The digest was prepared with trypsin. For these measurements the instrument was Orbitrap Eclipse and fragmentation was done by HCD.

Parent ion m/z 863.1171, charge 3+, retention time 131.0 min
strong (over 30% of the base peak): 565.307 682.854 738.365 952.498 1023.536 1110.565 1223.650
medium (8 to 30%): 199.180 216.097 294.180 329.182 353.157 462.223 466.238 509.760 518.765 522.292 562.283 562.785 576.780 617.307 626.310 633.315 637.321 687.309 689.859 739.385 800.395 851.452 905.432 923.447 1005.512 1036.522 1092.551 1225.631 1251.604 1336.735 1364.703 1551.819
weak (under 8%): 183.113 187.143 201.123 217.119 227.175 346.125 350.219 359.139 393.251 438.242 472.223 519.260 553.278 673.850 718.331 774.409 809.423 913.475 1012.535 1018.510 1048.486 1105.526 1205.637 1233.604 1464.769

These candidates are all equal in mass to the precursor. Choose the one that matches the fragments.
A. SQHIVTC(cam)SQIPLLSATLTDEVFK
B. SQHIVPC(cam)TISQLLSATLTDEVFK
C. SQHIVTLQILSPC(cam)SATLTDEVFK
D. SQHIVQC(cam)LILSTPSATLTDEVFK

The peptide is SQHIVPC(cam)TISQLLSATLTDEVFK (B). The number of matched b and y ions is 20 for A, 26 for B, 14 for C and 14 for D.

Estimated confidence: 0.99
Ions assigned: {"y10": 1110.57, "b5": 565.31, "y11": 1223.65, "y8": 952.50, "y9": 1023.54, "y6": 738.37, "b12++": 682.85, "y7": 851.45, "b4": 466.24, "b13++": 739.39, "b8": 923.45, "b9++": 518.77, "b11": 1251.60, "b2": 216.10, "b9-H2O++": 509.76, "b11++": 626.31, "b11-H2O++": 617.31, "y2": 294.18, "b8++": 462.22, "internal ISQ": 329.18, "b3": 353.16, "b9": 1036.52, "y5": 637.32, "y12": 1336.74, "internal PC(cam)TISQ": 687.31, "y10-H2O": 1092.55, "b12": 1364.70, "b8-H2O": 905.43, "b10++ iso1": 562.79, "y4": 522.29, "y9-H2O": 1005.51, "b10++": 562.28, "y14": 1551.82, "internal LL-CO": 199.18, "y3": 393.25, "internal IS": 201.12, "b11-H2O": 1233.60, "y11-H2O": 1205.64, "internal PC(cam)T": 359.14, "b10-H2O++": 553.28, "internal TDE": 346.13, "b9-H2O": 1018.51, "internal LL": 227.18, "b12-H2O++": 673.85, "internal HIV": 350.22, "a4": 438.24, "internal IS-H2O": 183.11, "internal PC(cam)TI": 472.22, "b15-H2O++": 809.42}